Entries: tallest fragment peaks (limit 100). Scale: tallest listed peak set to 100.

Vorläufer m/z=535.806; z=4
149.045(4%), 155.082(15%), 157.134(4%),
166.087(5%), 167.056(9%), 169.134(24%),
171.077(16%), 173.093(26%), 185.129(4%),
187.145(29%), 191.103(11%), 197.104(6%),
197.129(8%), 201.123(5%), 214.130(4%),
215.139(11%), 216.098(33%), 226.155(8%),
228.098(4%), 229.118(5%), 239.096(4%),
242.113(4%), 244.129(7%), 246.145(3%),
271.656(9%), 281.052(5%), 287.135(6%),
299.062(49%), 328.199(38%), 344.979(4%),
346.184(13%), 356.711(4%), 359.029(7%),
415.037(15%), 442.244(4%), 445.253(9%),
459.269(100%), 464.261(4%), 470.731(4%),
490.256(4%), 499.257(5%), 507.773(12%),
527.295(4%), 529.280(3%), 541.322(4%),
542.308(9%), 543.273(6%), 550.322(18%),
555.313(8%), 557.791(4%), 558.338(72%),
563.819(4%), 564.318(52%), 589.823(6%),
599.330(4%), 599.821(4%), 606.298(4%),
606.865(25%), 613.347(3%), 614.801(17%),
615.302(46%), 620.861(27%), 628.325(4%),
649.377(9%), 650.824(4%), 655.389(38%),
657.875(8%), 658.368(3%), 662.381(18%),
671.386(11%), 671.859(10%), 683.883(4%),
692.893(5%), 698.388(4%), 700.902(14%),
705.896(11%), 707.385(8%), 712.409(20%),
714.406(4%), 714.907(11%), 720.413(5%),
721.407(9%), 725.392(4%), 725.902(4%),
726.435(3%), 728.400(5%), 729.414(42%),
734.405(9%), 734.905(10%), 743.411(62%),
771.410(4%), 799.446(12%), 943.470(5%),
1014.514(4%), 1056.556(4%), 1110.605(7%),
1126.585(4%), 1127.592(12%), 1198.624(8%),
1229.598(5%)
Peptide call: TLARSNQRSLITSGPVGRNL (0.99)
Modified residues: none
Monoisotopic mass: 2139.1872 Da
Cleavages seen: 12 of 19
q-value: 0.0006
Protein: Putative Vitamin B12 transporter BtuB (NITMOv2_1830, A0A0K2GBC1)
Protein's organism: Nitrospira moscoviensis
Measured neutral mass: 2139.195 Da
Stretches of unproven order: T1-L2, A3-Q7, G17-R18, N19-L20
Fragment ions:
- 246.15: y2
- 459.27: y4
- 558.34: y5
- 655.39: y6
- 328.20: y6++
- 712.41: y7
- 356.71: y7++
- 799.45: y8
- 215.14: b2
- 771.41: b7
- 464.26: b8++
- 507.77: b9++
- 564.32: b10++
- 620.86: b11++
- 671.39: b12++
- 714.91: b13++
- 743.41: b14++
- 229.12: y2-NH3
- 442.24: y4-NH3
- 197.13: b2-H2O
- 1110.61: b10-NH3
- 555.31: b10-H2O++
- 662.38: b12-H2O++
- 705.90: b13-H2O++
- 734.41: b14-H2O++
- 734.91: b14-NH3++
- 187.15: a2
- 155.08: internal-GP
- 157.13: internal-LA-CO
- 185.13: internal-LA
- 201.12: internal-SL
- 214.13: internal-GR
- 242.11: internal-SGP

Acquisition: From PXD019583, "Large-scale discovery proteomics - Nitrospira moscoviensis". Species: Nitrospira moscoviensis. Sample details: strain: M-1; genome: NZ_CP011801.1; material: cells; medium: NOB mineral salts medium with nitrite; setting: membrane bioreactor, steady state; extract: membrane protein fraction (DDM solubilised). Protease for the digest: chymotrypsin. Acquisition instrument: Q Exactive.